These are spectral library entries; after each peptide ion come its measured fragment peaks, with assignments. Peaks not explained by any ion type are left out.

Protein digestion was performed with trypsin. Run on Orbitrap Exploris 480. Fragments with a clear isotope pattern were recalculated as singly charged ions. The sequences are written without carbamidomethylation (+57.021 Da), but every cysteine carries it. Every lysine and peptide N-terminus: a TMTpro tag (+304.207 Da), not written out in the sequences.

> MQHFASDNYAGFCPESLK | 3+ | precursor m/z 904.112
110.071 413 imm. H
120.080 218 imm. F
351.189 449 b3 2+
424.724 251 b4 2+
451.319 468 y1
460.241 114 b5 2+
564.312 159 b2
564.404 248 y2
651.434 199 y3
701.371 402 b3
820.444 108 a4
848.439 193 b4
877.528 858 y5
1121.535 446 b7
1235.578 999 b8
1398.642 685 b9
How sure: secure, 99%

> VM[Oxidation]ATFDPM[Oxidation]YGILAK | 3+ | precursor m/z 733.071
136.075 159 imm. Y
245.095 533 int PM[Oxidation]
305.214 184 tag ion
404.281 161 b1
451.320 438 y1
522.356 759 y2
635.440 554 y3
723.401 163 b4
805.547 92 y5
870.465 106 b5
921.496 106 b6-CH4SO
985.495 999 b6
1082.551 242 b7
How sure: secure, 99%

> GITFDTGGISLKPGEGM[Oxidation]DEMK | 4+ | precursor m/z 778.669
120.080 314 imm. F
305.214 652 tag ion
451.318 827 y1
475.318 259 b2
558.356 105 b3-H2O
576.366 383 b3
633.424 564 int SLK
711.402 131 y3
723.435 190 b4
838.460 528 b5
939.506 96 b6
978.517 311 b7-H2O
996.528 155 b7
1053.549 999 b8
1249.600 455 y9-CH4SO
1313.599 726 y9
1799.045 229 b12
How sure: probable, 95%

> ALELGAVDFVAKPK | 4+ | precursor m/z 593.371
120.080 503 imm. F
305.214 338 tag ion
348.255 85 a1
376.251 168 b1
451.319 700 y1
489.335 153 b2
490.841 170 y3 2+
548.372 999 y2
603.415 94 int VAK
618.377 605 b3
731.464 112 b4
788.484 496 b5
859.521 253 b6
1051.709 386 y4
1073.613 126 b8
How sure: secure, 99%